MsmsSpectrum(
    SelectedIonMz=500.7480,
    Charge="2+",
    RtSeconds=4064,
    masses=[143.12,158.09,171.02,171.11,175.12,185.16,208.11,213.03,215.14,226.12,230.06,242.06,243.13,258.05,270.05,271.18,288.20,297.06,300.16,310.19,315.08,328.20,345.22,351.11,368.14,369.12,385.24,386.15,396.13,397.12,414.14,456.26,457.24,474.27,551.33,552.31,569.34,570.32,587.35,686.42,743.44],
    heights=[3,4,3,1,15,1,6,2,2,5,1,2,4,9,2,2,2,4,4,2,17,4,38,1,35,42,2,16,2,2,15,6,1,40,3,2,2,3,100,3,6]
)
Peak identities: 175.12 = y1; 288.20 = y2; 345.22 = y3; 474.27 = y4; 587.35 = y5; 686.42 = y6; 743.44 = y7; 258.05 = b2; 315.08 = b3; 414.14 = b4; 158.09 = y1-NH3; 271.18 = y2-NH3; 328.20 = y3-NH3; 456.26 = y4-H2O; 457.24 = y4-NH3; 569.34 = y5-H2O; 570.32 = y5-NH3; 297.06 = b3-H2O; 396.13 = b4-H2O; 397.12 = b4-NH3; 230.06 = a2; 386.15 = a4; 143.12 = internal GI-CO; 171.11 = internal GI; 215.14 = internal LE-CO; 243.13 = internal LE; 300.16 = internal LEG
Assignment: C[+39.9949]NGVLEGIR
Posterior probability: 0.75

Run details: Taxonomy: Mus musculus. The study examines homozygous knock-in mice carrying the myofibrillar myopathy-associated filamin C p.W2711X truncation to uncover mechanisms of sarcomeric lesion formation. Type I and type II fibers were laser-microdissected from soleus muscle of homozygous and wild-type mice and compared by label-free spectral-counting proteomics. Recorded for this sample: material: soleus muscle fiber sarcoplasm, laser-microdissected; extract: tryptic digest. The digestion used trypsin. Mass spectrometer: Q Exactive.